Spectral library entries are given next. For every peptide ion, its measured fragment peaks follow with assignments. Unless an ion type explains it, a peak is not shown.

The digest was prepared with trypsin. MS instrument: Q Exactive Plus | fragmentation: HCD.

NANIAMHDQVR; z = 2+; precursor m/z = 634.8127
158.0922	52	a2
169.0603	26	b2-NH3
175.1189	93	y1
186.0871	100	b2
272.1367	9	a3
274.1897	10	y2
283.1060	10	b3-NH3
299.1735	12	internal ANI
300.1297	35	b3
402.2459	38	y3
517.2780	13	y4
654.3329	28	y5
785.3713	25	y6
856.4102	49	y7
Certainty: near certain, 99%

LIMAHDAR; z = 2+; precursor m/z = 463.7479
158.0921	12	y1-NH3
175.1188	50	y1
199.1803	89	a2
209.1044	12	internal AH
227.1750	28	b2
229.1301	6	y2-NH3
246.1558	100	y2
249.6241	19	y4++
253.0927	13	internal HD
285.1422	7	y5++
324.1288	6	internal AHD
340.1433	5	internal MAH
350.6627	5	y6++
361.1826	9	y3
498.2419	10	y4
569.2784	20	y5
700.3187	32	y6
Certainty: near certain, 99%

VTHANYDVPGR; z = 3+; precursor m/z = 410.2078
127.0866	3	internal PG-CO
136.0757	41	Imm-Y
155.0813	6	internal PG
157.1082	3	y1-H2O
158.0923	13	y1-NH3
165.1001	15	y3++
175.1188	64	y1
181.1085	3	internal HA-CO
209.1031	13	internal HA
215.1145	7	y2-NH3
232.1400	25	y2
239.1135	10	internal TH
279.0969	4	internal YD
310.1503	4	internal THA
311.1823	5	y3-H2O
312.1658	13	y3-NH3
320.1704	6	b3-H2O
323.1452	5	internal HAN
329.1927	100	y3
338.1819	12	b3
428.2614	18	y4
506.2349	4	b5-NH3
523.2616	7	b5
543.2894	3	y5
801.3514	7	b7
Certainty: near certain, 99%